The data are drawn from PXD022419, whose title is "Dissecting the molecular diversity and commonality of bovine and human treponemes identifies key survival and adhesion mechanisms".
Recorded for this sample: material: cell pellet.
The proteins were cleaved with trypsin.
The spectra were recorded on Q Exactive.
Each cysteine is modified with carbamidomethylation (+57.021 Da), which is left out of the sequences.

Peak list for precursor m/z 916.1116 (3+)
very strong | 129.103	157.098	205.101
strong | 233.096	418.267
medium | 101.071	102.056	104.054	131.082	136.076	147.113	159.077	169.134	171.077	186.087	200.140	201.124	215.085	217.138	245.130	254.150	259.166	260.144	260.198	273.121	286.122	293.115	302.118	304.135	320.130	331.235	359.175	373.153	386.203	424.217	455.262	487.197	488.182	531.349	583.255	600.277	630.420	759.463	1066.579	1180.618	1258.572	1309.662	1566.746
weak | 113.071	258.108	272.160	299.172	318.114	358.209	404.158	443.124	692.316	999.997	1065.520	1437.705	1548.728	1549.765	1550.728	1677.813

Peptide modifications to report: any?
No reportable modification.

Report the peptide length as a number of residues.
It has 25 residues.

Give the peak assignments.
147.113  y1
260.198  y2
331.235  y3
418.267  y4
531.349  y5
630.420  y6
759.463  y7
1066.579  y10
1180.618  y11
1309.662  y12
1437.705  y13
1566.746  y14
233.096  b2
320.130  b3
129.103  y1-H2O
201.124  y4-NH3^2+
1677.813  y15-NH3
215.085  b2-H2O
302.118  b3-H2O
373.153  b4-H2O
487.197  b5-H2O
488.182  b5-NH3
600.277  b6-H2O
205.101  a2
131.082  SA-CO internal
159.077  SA internal
186.087  AN internal
217.138  LM-CO internal
245.130  LM internal
254.150  LSA-H2O internal
258.108  EQ internal
260.144  MK internal
272.160  LSA internal
273.121  SAN internal
286.122  MTA-H2O internal
293.115  YE internal
299.172  ANL internal
304.135  MTA internal
359.175  NLM internal
386.203  KEQ internal
404.158  MSAN internal
101.071  imm Q
102.056  imm E
104.054  imm M
136.076  imm Y

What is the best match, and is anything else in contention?
#1 TMSANLMTAMKEQENGSYEVLSAIK (0.99)

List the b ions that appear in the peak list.
b2 and b3.

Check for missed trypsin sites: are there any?
Missed after K11; count 1.

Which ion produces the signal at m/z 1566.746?
mz=1566.746; ion=y14; description=the last 14 residues (EQENGSYEVLSAIK), charge 1+